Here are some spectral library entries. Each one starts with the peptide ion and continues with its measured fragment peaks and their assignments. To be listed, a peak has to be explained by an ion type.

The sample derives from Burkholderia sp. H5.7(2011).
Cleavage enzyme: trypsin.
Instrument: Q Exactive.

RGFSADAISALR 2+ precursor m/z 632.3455
[
623.8337 = 100 prec-NH3++
175.1197 = 78 y1
630.3951 = 53 y6
634.2947 = 51 b6
120.0813 = 30 imm. F
976.4941 = 20 b10
1107.5842 = 18 y11
1061.5795 = 18 a11
705.3315 = 17 b7
157.1090 = 17 y1-H2O
623.3399 = 17 prec-H2O++
271.1768 = 17 y2-NH3
1089.5679 = 13 b11
159.0767 = 11 internal-SA
157.1333 = 11 internal-AI-CO
444.2217 = 10 b9-H2O++
112.0876 = 9 imm. R-NH3
905.4509 = 9 b9
185.1289 = 8 internal-AI
131.0813 = 8 internal-SA-CO
903.4854 = 8 y9
948.4906 = 8 a10
1050.5637 = 7 y10
201.1233 = 7 internal-IS
816.4600 = 6 y8
173.1293 = 6 internal-IS-CO
887.4360 = 5 b9-H2O
197.1036 = 5 b2-NH3
342.2148 = 5 y3-NH3
141.0663 = 5 internal-SA-H2O
183.1134 = 5 internal-IS-H2O
429.2465 = 4 y4-NH3
728.3876 = 4 y7-NH3
446.2741 = 4 y4
]
Probability: 0.99

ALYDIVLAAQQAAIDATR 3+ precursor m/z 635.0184
[
717.3922 = 100 y7
646.3513 = 96 y6
157.1340 = 88 a2
845.4490 = 61 y8
185.1286 = 59 b2
136.0758 = 59 imm. Y
575.3172 = 58 y5
462.2305 = 56 y4
347.2040 = 52 y3
463.2197 = 42 b4
675.3666 = 34 b6
200.1050 = 31 internal-AQ
576.3088 = 28 b5
1115.5702 = 26 y11
1044.5365 = 25 y10
973.4914 = 24 y9
392.1823 = 22 internal-LYD
828.4232 = 21 y8-NH3
478.2486 = 14 y9-H2O++
175.1187 = 10 y1
213.1593 = 10 internal-IV
185.1652 = 10 internal-IV-CO
279.0981 = 9 internal-YD
271.1414 = 9 internal-AAQ
788.4530 = 8 b7
201.1242 = 8 internal-DI-CO
491.2466 = 8 internal-YDIV
548.3065 = 8 a5
859.4811 = 8 b8
257.1246 = 8 internal-QQ
827.4317 = 8 y8-H2O
956.4792 = 8 y9-NH3
229.1163 = 6 internal-DI
143.0811 = 6 internal-AA
284.1967 = 5 internal-VLA
441.2735 = 5 internal-DIVL
]
Probability: 0.99

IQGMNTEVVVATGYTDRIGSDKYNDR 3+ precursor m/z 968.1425
[
1331.6272 = 100 y24++ isotope
1331.1290 = 37 y24++
1065.5388 = 30 y19++ isotope
242.1504 = 30 b2
1015.5020 = 27 y18++
695.3495 = 26 y5
299.1719 = 25 b3
965.9698 = 22 y17++
1065.0369 = 19 y19++
1129.5685 = 15 y20++
916.4340 = 15 y16++
225.1235 = 12 b2-NH3
612.3120 = 7 y10++
1387.1508 = 6 y25-NH3++ isotope
830.3950 = 5 y14++
880.9149 = 5 y15++
1302.6260 = 4 y23++
1322.1344 = 4 y24-H2O++
1224.6169 = 4 y10 isotope
1223.6061 = 4 y10
1171.5714 = 3 y21-NH3++
402.2166 = 3 a4
1386.6602 = 3 y25-NH3++
907.4275 = 3 y16-H2O++
1006.9946 = 2 y18-NH3++
430.2123 = 2 b4
1056.5154 = 2 y19-NH3++
544.2536 = 2 b5
317.1302 = 1 internal-QGM
214.1557 = 1 a2
757.3171 = 1 b7-NH3
1228.0901 = 1 y22-H2O++
431.1687 = 1 internal-QGMN
216.0992 = 1 internal-NT
345.1398 = 1 internal-NTE
]
Probability: 0.99

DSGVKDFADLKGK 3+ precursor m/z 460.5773
[
129.1023 = 100 y1-H2O
175.0712 = 50 a2
560.3383 = 38 y5
120.0808 = 35 imm. F
204.1340 = 30 y2
223.1602 = 25 y4++
332.2293 = 21 y3
589.3293 = 21 y11++
445.3134 = 21 y4
893.4668 = 20 y8
511.2874 = 18 y9++
749.3419 = 17 b7
602.2786 = 17 b6
631.3788 = 16 y6
203.0660 = 13 b2
422.2339 = 9 y12+++
130.0866 = 8 y1-NH3
778.4391 = 8 y7
242.0773 = 8 b3-H2O
280.6741 = 8 y5++
147.1126 = 8 y1
731.3300 = 8 b7-H2O
185.0559 = 8 b2-H2O
186.1242 = 7 y2-H2O
400.2199 = 4 internal-GVKD
244.1301 = 4 b5++
632.8513 = 4 y12++
359.1565 = 3 b4
314.2169 = 3 y3-H2O
260.0883 = 3 b3
391.1966 = 3 internal-KDF
820.3910 = 3 b8
242.1866 = 3 internal-LK
584.2629 = 3 b6-H2O
454.5799 = 3 prec-H2O+++
935.4036 = 2 b9
487.2510 = 2 b5
331.1624 = 2 a4
502.2829 = 2 y9-H2O++
145.0612 = 2 internal-SG
]
Probability: 0.99